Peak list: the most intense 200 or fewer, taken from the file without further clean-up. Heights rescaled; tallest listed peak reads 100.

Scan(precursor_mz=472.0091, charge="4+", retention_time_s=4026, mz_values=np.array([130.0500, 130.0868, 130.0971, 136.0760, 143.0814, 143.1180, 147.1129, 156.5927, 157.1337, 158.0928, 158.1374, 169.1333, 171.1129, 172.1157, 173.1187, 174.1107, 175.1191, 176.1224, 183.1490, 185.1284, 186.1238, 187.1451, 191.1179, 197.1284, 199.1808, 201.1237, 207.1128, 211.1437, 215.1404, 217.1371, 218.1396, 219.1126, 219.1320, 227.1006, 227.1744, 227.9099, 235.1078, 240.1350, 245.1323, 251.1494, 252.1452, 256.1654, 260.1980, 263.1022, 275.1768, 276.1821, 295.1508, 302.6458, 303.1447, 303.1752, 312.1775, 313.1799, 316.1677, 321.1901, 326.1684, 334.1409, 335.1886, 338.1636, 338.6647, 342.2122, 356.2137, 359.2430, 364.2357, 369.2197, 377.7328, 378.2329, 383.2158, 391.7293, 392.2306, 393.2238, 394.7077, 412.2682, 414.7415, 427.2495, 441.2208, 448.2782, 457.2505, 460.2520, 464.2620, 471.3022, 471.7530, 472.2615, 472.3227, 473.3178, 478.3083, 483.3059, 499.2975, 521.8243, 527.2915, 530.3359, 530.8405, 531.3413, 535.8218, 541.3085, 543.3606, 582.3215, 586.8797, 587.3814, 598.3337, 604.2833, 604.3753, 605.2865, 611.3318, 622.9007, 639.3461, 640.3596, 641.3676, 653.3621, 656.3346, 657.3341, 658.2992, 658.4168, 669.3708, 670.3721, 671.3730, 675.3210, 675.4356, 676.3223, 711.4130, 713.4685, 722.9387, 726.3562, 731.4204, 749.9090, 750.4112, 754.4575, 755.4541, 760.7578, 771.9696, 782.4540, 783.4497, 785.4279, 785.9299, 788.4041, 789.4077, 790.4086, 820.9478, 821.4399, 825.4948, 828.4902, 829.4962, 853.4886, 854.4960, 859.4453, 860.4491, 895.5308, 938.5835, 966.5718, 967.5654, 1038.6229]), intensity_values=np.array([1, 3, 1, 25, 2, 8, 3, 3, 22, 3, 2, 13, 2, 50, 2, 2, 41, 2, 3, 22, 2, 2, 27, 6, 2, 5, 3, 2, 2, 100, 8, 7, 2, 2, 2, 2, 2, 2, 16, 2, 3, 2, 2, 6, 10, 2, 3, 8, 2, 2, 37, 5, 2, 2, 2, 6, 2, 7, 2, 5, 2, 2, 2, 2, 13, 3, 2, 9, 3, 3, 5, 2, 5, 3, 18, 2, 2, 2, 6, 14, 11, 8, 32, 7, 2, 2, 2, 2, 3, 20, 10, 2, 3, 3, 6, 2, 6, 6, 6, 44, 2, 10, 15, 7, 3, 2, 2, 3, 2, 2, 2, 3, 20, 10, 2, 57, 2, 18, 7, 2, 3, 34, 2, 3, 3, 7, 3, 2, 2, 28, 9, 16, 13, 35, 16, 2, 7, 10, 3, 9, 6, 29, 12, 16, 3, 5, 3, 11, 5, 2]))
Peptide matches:
1) MLAALREQLALAYEHR (confident, 99%)
Mods: none
Elemental formula: C83H137N25O23S
Calculated monoisotopic mass: 1884.0040 Da
Source protein: Teichoic acid biosynthesis protein (MXAN_1404, Q1DCG2)
Taxon: Myxococcus xanthus
Measured neutral mass: 1884.007 Da
Residues whose order the peaks leave open: M1-L2, L5-E7
Fragment assignments: 175.1191 is y1+ +R | 312.1775 is y2+ +H | 156.5927 is y2++ | 441.2208 is y3+ +E | 604.2833 is y4+ +Y | 302.6458 is y4++ | 675.3210 is y5+ +A | 338.1636 is y5++ | 788.4041 is y6+ +L | 394.7077 is y6++ | 859.4453 is y7+ +A | 749.9090 is y12++ | 820.9478 is y14++ +AA | 245.1323 is b2+ +ML | 316.1677 is b3+ +A | 785.4279 is b7+ | 393.2238 is b7++ | 457.2505 is b8++ +Q | 641.3676 is b12++ | 158.0928 is y1-NH3+ | 295.1508 is y2-NH3+ | 658.2992 is y5-NH3+ | 217.1371 is a2+ | 143.0814 is internal AA | 157.1337 is internal LA-CO | 185.1284 is internal LA | 207.1128 is internal AY-CO | 235.1078 is internal AY | 256.1654 is internal LAA | 412.2682 is internal AALR | 527.2915 is internal LREQ | 136.0760 is Imm-Y | 158.1374 is internal LA-CO isotope | 176.1224 is y1+ isotope | 218.1396 is a2+ isotope | 303.1447 is y4++ isotope | 313.1799 is y2+ isotope | 338.6647 is y5++ isotope | 605.2865 is y4+ isotope | 676.3223 is y5+ isotope | 750.4112 is y12++ isotope | 789.4077 is y6+ isotope | 790.4086 is y6+ 2nd isotope | 860.4491 is y7+ isotope

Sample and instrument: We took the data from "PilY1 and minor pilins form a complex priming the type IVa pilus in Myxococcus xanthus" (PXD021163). This one is from Myxococcus xanthus DK 1622. Recorded for this sample: strain: DK1622 derivative. Protease used: trypsin. Measurements were performed with Q Exactive as the instrument.